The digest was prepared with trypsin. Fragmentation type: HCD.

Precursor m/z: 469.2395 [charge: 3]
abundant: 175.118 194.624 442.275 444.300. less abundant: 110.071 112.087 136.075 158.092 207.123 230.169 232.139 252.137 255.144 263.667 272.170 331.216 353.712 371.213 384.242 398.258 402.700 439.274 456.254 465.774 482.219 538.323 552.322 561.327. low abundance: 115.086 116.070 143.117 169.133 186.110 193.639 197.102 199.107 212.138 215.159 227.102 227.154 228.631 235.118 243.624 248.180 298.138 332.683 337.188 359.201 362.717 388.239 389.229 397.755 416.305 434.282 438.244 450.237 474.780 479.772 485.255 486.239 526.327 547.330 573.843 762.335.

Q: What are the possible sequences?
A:
  [+229.1629]-AT[+79.9663]PGGSAVPSPR | confident, 99%

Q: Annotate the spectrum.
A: 175.118 is y1 | 456.254 is y4 | 384.242 is b2-H3PO4 | 230.169 is tag ion | 482.219 is b2 | 255.144 is y2-NH3 | 112.087 is imm R-NH3 | 158.092 is y1-NH3 | 272.170 is y2 | 438.244 is y4-H2O | 762.335 is b6-H2O | 228.631 is y4++ | 359.201 is y3